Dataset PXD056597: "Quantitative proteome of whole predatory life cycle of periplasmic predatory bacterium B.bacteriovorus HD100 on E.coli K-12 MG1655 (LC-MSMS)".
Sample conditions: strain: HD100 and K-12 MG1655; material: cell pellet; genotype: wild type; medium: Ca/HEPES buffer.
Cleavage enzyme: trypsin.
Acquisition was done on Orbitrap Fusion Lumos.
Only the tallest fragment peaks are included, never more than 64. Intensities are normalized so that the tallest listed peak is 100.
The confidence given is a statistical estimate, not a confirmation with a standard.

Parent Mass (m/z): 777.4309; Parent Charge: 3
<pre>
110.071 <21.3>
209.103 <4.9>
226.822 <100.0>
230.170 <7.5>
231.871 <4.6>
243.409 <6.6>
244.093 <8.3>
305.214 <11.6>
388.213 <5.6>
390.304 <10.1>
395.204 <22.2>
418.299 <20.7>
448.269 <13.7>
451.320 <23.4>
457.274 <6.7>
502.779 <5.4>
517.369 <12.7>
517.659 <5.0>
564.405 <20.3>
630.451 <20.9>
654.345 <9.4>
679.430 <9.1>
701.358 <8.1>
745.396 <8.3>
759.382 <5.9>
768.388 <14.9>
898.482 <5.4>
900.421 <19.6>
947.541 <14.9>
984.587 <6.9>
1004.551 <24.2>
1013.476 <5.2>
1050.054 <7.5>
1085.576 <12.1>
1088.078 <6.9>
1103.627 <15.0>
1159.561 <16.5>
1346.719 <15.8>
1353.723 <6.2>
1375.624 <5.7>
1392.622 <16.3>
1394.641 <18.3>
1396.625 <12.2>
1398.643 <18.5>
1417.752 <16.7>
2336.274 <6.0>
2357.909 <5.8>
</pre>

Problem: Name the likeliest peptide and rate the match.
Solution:
1) [TMTpro]-IVISDDGVQDAHPDLK[TMTpro] (99%)

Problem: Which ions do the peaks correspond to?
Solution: 1004.551: b7, 451.320: y1, 110.071: imm. H, 630.451: b3, 418.299: b1, 564.405: y2, 1417.752: b11, 1346.719: b10, 1103.627: b8, 947.541: b6, 448.269: y5-H2O++, 517.369: b2, 305.214: whole tag, 390.304: a1, 679.430: y3, 984.587: y6, 457.274: y5++

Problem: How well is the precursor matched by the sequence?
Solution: Computed m/z 777.4331, giving -2.8 ppm error.

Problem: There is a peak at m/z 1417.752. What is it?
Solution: m/z 1417.752 is identified as b11, representing the first 11 residues (IVISDDGVQDA), charge 1+.